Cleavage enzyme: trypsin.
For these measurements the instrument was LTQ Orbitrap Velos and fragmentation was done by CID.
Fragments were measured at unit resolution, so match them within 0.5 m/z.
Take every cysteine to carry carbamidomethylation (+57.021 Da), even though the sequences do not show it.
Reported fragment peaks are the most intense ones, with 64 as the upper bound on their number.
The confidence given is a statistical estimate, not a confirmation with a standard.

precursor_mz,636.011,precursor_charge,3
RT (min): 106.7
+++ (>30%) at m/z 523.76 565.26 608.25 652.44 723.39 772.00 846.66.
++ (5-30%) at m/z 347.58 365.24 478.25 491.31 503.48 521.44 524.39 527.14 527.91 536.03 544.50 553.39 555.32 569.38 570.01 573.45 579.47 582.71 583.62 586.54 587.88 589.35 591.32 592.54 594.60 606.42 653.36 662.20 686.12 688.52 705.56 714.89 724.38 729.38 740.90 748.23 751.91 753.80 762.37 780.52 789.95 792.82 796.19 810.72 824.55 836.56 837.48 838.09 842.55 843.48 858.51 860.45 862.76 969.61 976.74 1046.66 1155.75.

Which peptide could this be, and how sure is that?
DVTGTVSSIPLIASSIMSK, 99%

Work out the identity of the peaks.
y3: 365.24
y4: 478.25
y10++: 523.76
b11++: 536.03
b6-H2O: 555.32
y5: 565.26
b12++: 592.54
y6: 652.44
y6 isotope: 653.36
b15++: 714.89
y7: 723.39
y7 isotope: 724.38
b8-H2O: 729.38
y16++: 796.19
y8: 836.56
y17++: 846.66
b9: 860.45
y10: 1046.66

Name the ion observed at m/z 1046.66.
What appears at m/z 1046.66 is y10, namely the last 10 residues (PLIASSIMSK), charge 1+.

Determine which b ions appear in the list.
b9, b11, b12 and b15.